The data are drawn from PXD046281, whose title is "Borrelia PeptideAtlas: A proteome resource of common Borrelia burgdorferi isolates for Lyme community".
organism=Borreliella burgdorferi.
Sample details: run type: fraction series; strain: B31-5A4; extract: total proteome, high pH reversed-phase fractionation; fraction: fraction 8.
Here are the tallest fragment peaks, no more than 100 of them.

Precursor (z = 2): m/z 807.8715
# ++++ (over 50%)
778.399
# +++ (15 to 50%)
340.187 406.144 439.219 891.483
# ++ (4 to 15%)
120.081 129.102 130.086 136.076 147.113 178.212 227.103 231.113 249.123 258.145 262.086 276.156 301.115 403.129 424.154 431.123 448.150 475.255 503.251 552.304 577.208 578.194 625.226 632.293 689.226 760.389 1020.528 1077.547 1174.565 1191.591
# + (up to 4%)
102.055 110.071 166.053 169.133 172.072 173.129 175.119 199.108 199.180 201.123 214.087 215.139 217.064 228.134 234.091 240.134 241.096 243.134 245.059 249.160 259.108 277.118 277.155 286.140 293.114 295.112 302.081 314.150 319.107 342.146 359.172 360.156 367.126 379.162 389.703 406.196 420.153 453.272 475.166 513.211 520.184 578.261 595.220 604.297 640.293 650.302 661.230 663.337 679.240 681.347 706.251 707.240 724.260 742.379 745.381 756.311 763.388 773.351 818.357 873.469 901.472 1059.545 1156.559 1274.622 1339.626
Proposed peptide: EFM(+15.99)NGEIPELYEK
Confidence: confident
Modified residues: oxidation on M3
Molecular formula: C72H107N15O25S
Monoisotopic mass: 1613.7283 Da
Matched intensity: 78%
Precursor neutral mass: 1613.728 Da
Order not shown by the fragments: E1-F2
Peak identities: {"102.055": "a1", "120.081": "F immonium", "129.102": "y1-H2O", "130.086": "y1-NH3", "136.076": "Y immonium", "147.113": "y1", "172.072": "internal NG", "199.108": "internal PE-CO", "215.139": "internal EI-CO", "227.103": "internal PE", "234.091": "internal M(+15.99)N-CO", "243.134": "internal EI", "249.123": "a2", "249.160": "internal LY-CO", "258.145": "y2-H2O", "259.108": "b2-H2O", "262.086": "internal M(+15.99)N", "276.156": "y2", "277.118": "b2", "277.155": "internal LY", "293.114": "internal YE", "295.112": "internal FM(+15.99)", "301.115": "internal NGE", "319.107": "internal M(+15.99)NG", "340.187": "internal EIP", "360.156": "b3-CH4SO", "389.703": "y6²⁺", "406.144": "b3-H2O", "406.196": "internal ELY", "424.154": "b3", "439.219": "y3", "448.150": "internal M(+15.99)NGE", "453.272": "internal IPEL", "503.251": "internal PELY", "520.184": "b4-H2O", "552.304": "y4", "577.208": "b5-H2O", "578.194": "b5-NH3", "595.220": "b5", "632.293": "internal PELYE", "663.337": "y5-H2O", "681.347": "y5", "706.251": "b6-H2O", "707.240": "b6-NH3", "724.260": "b6", "760.389": "y6-H2O", "773.351": "b7-CH4SO", "778.399": "y6", "873.469": "y7-H2O", "891.483": "y7", "1020.528": "y8", "1059.545": "y9-H2O", "1077.547": "y9", "1174.565": "y10-NH3", "1191.591": "y10", "1274.622": "y11-CH4SO"}